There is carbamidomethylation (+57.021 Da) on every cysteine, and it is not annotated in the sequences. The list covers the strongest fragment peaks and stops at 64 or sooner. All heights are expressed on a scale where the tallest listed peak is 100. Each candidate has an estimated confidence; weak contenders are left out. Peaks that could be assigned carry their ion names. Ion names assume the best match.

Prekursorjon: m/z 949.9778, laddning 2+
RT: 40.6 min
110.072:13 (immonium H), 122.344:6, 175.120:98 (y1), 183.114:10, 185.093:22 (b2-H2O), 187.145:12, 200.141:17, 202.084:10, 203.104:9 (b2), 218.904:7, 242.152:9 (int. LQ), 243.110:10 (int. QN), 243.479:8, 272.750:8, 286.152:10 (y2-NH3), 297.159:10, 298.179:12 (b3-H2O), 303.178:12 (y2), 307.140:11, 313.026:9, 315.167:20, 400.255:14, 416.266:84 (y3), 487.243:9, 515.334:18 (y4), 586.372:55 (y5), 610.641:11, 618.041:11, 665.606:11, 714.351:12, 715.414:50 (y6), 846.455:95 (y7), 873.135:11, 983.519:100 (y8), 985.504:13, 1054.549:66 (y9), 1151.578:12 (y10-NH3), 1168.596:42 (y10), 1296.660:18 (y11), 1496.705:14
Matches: {"TTLSAEQNAHMEAVLQR": "very strong, 99%"}
Formula: C78H131N25O28S
Precursor mass error: +5.0 ppm
Intensity explained: 76%
Cleavages seen: 12 of 16
Organism: Homo sapiens
Observed mass: 1897.941 Da
Order not fixed by the main ion series: L3-E6

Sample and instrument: Organism of origin: Homo sapiens. The sample was digested using trypsin. Fragmentation technique: HCD.